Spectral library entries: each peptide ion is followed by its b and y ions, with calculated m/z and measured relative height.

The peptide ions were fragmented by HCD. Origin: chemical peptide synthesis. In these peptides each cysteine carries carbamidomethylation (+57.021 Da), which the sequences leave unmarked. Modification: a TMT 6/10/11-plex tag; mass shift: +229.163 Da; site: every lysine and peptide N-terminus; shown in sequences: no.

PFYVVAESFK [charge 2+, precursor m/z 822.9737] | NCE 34
327.223(3.0) <b1+>
376.276(75.0) <y1+>
474.291(64.0) <b2+>
523.344(33.0) <y2+>
610.376(86.0) <y3+>
637.355(100.0) <b3+>
736.423(90.0) <b4+>
739.419(38.0) <y4+>
810.456(92.0) <y5+>
835.492(67.0) <b5+>
906.529(25.0) <b6+>
909.524(70.0) <y6+>
1008.593(33.0) <y7+>
1035.571(29.0) <b7+>
1122.603(10.0) <b8+>
1171.656(17.0) <y8+>
1269.672(3.0) <b9+>
1318.724(7.0) <y9+>

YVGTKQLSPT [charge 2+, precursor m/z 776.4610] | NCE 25
217.118(10.0) <y2+>
304.150(3.0) <y3+>
393.234(10.0) <b1+>
492.302(8.0) <b2+>
504.318(4.0) <b5++>
549.323(1.0) <b3+>
568.347(12.0) <b6++>
624.889(38.0) <b7++>
650.371(1.0) <b4+>
668.405(100.0) <b8++>
716.932(2.0) <b9++>
1060.620(3.0) <y8+>
1159.688(2.0) <y9+>

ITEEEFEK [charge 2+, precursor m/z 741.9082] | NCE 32
343.254(73.0) <b1+>
376.276(55.0) <y1+>
444.302(21.0) <b2+>
505.318(20.0) <y2+>
573.345(31.0) <b3+>
652.387(36.0) <y3+>
702.387(34.0) <b4+>
781.429(27.0) <y4+>
831.430(39.0) <b5+>
910.472(29.0) <y5+>
978.498(22.0) <b6+>
1039.515(21.0) <y6+>
1107.541(33.0) <b7+>
1140.562(100.0) <y7+>